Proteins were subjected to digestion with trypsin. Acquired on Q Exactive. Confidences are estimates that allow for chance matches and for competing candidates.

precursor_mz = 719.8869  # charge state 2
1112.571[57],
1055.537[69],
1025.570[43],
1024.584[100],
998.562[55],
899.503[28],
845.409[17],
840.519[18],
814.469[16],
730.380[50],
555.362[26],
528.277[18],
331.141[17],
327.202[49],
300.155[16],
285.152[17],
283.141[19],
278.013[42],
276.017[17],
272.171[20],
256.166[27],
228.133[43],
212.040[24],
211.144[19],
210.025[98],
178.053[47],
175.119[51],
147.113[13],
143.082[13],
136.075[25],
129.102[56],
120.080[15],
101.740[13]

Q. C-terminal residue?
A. R, arginine.

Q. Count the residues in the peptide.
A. 14 amino acid residues.

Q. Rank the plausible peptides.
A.
* AALAGPIDGELQQR [99%]

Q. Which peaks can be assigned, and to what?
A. 143.082 [b2]; 175.119 [y1]; 256.166 [b3]; 300.155 [internal GEL]; 327.202 [b4]; 528.277 [y9(2+)]; 730.380 [y6]; 845.409 [y7]; 1112.571 [y10]

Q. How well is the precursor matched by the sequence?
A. +1.1 ppm, based on a calculated m/z of 719.8861.

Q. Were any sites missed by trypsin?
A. No, none.